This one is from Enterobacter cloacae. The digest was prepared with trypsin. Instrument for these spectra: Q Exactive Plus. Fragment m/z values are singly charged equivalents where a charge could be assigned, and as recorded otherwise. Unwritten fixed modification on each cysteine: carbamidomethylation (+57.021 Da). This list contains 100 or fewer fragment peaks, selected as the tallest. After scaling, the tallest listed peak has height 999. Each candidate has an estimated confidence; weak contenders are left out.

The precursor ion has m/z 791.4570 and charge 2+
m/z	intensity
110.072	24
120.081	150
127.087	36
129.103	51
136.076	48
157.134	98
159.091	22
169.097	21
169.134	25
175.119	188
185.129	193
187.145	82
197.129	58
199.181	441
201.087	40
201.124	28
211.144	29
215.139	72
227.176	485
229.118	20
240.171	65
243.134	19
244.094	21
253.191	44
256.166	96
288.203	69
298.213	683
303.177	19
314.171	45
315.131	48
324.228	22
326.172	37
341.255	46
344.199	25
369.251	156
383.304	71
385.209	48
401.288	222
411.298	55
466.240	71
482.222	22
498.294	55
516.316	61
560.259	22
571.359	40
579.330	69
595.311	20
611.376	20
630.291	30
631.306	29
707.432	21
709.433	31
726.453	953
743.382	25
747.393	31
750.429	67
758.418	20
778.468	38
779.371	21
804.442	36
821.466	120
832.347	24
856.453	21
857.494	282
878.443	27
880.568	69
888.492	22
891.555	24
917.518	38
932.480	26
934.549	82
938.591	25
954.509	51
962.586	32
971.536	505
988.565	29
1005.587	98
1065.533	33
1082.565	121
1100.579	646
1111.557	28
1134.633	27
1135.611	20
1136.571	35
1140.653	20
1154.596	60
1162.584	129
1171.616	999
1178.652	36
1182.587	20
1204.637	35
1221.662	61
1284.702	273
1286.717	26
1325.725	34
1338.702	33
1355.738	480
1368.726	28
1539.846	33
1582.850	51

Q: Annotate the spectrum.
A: 175.119 y1 +R | 288.203 y2 +L | 401.288 y3 +I | 516.316 y4 +D | 726.453 y6 +PI | 857.494 y7 +M | 971.536 y8 +N | 1100.579 y9 +E | 1171.616 y10 +A | 1284.702 y11 +L | 1355.738 y12 +A | 227.176 b2 +LI | 298.213 b3 +A | 411.298 b4 +L | 611.376 b6 +AE | 856.453 b8 +NM | 954.509 y8-NH3 | 1082.565 y9-H2O | 1154.596 y10-NH3 | 1338.702 y12-NH3 | 199.181 a2 | 383.304 a4 | 157.134 int. IA-CO | 185.129 int. IA | 201.087 int. AE | 201.124 int. ID-CO | 211.144 int. PI | 229.118 int. ID | 244.094 int. EN | 256.166 int. ALA | 314.171 int. LAE | 315.131 int. AEN | 326.172 int. PID | 369.251 int. IALA | 385.209 int. ALAE

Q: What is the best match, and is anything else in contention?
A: LIALAENMPIDILR (firm)

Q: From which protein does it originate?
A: ATP phosphoribosyltransferase (hisG, A0A7H8UG21), residues 39 to 52.

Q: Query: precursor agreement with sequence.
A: Error in ppm: +2.2 (calculated m/z 791.4553).

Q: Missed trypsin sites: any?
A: Zero.